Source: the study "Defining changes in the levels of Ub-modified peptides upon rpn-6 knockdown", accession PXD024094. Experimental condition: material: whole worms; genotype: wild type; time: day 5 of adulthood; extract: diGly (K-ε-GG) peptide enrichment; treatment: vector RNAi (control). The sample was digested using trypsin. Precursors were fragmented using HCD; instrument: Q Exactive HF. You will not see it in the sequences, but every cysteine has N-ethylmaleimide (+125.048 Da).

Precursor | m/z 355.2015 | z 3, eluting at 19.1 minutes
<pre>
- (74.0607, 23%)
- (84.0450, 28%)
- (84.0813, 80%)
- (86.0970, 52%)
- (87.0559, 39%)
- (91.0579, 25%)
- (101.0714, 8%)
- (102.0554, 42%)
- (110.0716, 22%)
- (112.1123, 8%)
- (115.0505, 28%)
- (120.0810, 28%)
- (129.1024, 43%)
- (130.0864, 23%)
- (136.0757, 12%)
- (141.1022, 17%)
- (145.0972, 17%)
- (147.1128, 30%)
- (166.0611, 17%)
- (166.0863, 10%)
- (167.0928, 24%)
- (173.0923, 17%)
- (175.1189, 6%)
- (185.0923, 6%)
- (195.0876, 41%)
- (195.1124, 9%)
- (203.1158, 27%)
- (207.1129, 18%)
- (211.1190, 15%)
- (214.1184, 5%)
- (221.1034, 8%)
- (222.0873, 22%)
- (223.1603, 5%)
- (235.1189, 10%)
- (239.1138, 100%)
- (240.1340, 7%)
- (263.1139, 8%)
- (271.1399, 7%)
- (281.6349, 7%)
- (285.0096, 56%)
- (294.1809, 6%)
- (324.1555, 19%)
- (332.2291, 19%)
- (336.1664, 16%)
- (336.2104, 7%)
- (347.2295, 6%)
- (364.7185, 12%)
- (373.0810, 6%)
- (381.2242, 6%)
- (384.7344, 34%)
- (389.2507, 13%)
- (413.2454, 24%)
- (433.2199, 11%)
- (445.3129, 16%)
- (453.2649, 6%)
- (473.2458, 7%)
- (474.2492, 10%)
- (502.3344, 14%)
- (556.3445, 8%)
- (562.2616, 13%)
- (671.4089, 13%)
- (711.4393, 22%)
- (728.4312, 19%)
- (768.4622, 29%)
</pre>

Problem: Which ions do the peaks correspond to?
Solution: y1 = 147.1128, y1(2+) = 74.0607, y2 = 389.2507, y3 = 502.3344, y5 = 728.4312, y5(2+) = 364.7185, y6(2+) = 413.2454, b2 = 239.1138, b3 = 336.1664, b4 = 433.2199, b5 = 562.2616, b5(2+) = 281.6349, y1-18 = 129.1024, y1-17 = 130.0864, b2-18 = 221.1034, a2 = 211.1190, PPE internal = 324.1555, immonium E-18 = 84.0450, immonium K-17 = 84.0813, immonium L/I = 86.0970, immonium E = 102.0554, immonium H = 110.0716

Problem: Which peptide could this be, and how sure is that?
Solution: THPPELK[GG]K
Posterior probability: 0.99
Alternatives: none found